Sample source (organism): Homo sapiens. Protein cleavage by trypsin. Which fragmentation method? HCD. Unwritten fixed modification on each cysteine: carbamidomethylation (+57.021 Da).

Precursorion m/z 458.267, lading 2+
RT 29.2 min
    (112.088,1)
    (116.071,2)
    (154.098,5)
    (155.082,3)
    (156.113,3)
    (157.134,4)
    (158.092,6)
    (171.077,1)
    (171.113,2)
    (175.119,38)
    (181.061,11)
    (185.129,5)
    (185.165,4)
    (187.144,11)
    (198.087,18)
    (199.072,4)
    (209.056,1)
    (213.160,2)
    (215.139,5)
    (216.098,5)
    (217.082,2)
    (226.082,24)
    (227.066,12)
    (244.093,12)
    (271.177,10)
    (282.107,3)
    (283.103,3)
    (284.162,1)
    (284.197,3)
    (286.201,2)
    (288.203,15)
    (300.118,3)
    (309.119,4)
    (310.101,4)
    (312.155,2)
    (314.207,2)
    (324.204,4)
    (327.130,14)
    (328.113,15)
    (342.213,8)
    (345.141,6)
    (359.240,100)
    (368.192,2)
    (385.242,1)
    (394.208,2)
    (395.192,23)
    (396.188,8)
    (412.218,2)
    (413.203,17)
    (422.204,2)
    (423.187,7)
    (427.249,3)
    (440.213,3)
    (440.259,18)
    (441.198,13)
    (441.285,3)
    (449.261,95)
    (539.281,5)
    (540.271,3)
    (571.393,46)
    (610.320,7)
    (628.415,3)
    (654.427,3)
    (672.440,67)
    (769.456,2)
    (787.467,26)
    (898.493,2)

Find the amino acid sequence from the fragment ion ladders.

For the precursor at m/z 458.267 in charge state 2+, the neutral mass is 914.519 Da.

From the C-terminus, the y series, with water plus one proton (19.018) as its origin:
y1 175.119: +156.101 = R
y2 288.203: +113.084 = L/I
y3 359.240: +71.037 = A
y5 571.393: +212.153 = possibly L/I + V
y6 672.440: +101.047 = T
y7 787.467: +115.027 = D
Gap between the last y ion and the whole peptide (MH+): 128.06 = Q

Stepping through the b ions from the N-terminus, beginning from a proton (1.007):
b2 244.093: +243.086 = possibly D + Q, or E + N, or G + W
b3 345.141: +101.048 = T

From these steps alone: QDT{212.153}ALR. L is written for L/I.

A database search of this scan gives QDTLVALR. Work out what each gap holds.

LV accounts for the 212.153 gap (calc. 212.152).
Calculated mass 914.519 Da; observed 914.519 Da.

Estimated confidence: very high
Peak annotations: 112.088: imm R-NH3; 157.134: internal-AL-CO; 158.092: y1-NH3; 171.113: internal-VA; 175.119: y1; 185.129: internal-AL; 185.165: internal-LV-CO; 187.144: internal-TL-CO; 199.072: internal-DT-H2O; 213.160: internal-LV; 215.139: internal-TL; 216.098: a2; 217.082: internal-DT; 226.082: b2-H2O; 227.066: b2-NH3; 244.093: b2; 271.177: y2-NH3; 284.197: internal-LVA; 286.201: y5 2+; 288.203: y2; 314.207: internal-TLV; 327.130: b3-H2O; 328.113: b3-NH3; 342.213: y3-NH3; 345.141: b3; 359.240: y3; 385.242: internal-TLVA; 440.213: b4-H2O; 441.198: b4-NH3; 441.285: y4-NH3; 449.261: precursor-H2O 2+; 539.281: b5-H2O; 540.271: b5-NH3; 571.393: y5; 610.320: b6-H2O; 654.427: y6-H2O; 672.440: y6; 769.456: y7-H2O; 787.467: y7